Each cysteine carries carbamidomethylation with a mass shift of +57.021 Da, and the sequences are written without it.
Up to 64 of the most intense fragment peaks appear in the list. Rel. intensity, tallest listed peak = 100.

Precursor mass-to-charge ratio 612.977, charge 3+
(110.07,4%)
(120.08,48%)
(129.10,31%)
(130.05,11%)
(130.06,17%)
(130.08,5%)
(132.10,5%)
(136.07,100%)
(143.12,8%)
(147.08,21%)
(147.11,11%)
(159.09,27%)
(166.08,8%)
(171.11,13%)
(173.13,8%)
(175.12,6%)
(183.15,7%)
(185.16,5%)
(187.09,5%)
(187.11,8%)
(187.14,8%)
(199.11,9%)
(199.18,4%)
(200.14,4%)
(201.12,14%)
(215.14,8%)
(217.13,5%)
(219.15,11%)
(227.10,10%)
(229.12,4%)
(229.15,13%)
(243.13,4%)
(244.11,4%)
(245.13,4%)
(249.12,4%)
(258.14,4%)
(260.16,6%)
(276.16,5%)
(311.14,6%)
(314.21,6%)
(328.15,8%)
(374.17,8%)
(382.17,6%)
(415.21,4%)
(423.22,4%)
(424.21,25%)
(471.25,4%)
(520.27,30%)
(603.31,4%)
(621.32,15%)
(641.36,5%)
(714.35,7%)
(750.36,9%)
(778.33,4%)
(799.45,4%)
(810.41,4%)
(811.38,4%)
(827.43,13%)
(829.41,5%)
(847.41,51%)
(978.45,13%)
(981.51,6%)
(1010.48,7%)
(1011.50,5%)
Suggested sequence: IKNDLGWYPETPFEK
P(correct): 0.99
Other possibilities: nothing close
Modified residues: none
Calculated mass: 1835.9094 Da
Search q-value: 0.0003
Observed mass: 1835.909 Da
Ion assignments:
ion	m/z
y1	147.11
y2	276.16
y3	423.22
y4	520.27
y5	621.32
y6	750.36
y7	847.41
y7^2+	424.21
y8	1010.48
b4	471.25
b6	641.36
b7	827.43
y1-H2O	129.10
y1-NH3	130.08
y2-H2O	258.14
y5-H2O	603.31
y7-H2O	829.41
y7-H2O^2+	415.21
b7-NH3	810.41
LG-CO internal	143.12
LG internal	171.11
TP internal	199.11
DL-CO internal	201.12
PE internal	227.10
DL internal	229.12
GW internal	244.11
PET internal	328.15
PFE internal	374.17
imm F	120.08
imm Y	136.07
imm W	159.09

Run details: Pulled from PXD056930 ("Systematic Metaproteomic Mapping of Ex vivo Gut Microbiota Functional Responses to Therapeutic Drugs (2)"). Recorded for this sample: organism: human gut metagenome; material: feces (ex vivo cultured gut microbiota). Digestion of the proteins employed trypsin. For these measurements the instrument was Orbitrap Exploris 480 and fragmentation was done by HCD.